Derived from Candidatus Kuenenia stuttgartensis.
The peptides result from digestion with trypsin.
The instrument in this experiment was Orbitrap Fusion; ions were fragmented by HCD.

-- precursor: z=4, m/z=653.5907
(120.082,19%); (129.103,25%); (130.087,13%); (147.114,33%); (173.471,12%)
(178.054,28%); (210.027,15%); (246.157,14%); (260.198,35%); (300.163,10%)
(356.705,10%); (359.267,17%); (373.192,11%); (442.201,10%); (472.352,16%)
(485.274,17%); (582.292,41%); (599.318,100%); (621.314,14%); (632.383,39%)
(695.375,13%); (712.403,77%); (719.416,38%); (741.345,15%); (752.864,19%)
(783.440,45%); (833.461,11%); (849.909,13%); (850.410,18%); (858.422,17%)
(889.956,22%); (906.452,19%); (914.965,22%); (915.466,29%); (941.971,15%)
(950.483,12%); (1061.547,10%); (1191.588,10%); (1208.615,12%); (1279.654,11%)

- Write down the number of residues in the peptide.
  24 residues in total.

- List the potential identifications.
  * KQEVNIALNNAHAFGGNNSC(+57.02)LVIK (0.99)

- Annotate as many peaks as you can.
  599.318 b5 | 712.403 b6 | 783.440 b7 | 582.292 b5-NH3 | 632.383 y5 | 719.416 y6 | 260.198 y2 | 147.114 y1 | 915.466 y17++ M+1 | 129.103 y1-H2O | 914.965 y17++ | 889.956 b17++ | 906.452 y17-NH3++ | 120.082 immonium F | 850.410 y16-NH3++ M+1 | 485.274 b4 | 359.267 y3 | 858.422 y16++ | 472.352 y4 | 941.971 y18-NH3++ | 130.087 y1-NH3 | 849.909 y16-NH3++ | 695.375 b6-NH3 | 1208.615 y11 | 950.483 y18++ | 1279.654 y12 | 373.192 int(C(+57.02)LV) | 833.461 y7 | 356.705 b6++ | 1061.547 y10 | 300.163 b5++ | 1191.588 y11-NH3

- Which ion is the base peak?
  mz=599.318; ion=b5; description=the first 5 residues (KQEVN), charge 1+

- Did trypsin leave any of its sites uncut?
  No cut occurred after K1, so the count is 1.

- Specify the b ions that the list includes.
  b4, b5, b6, b7 and b17.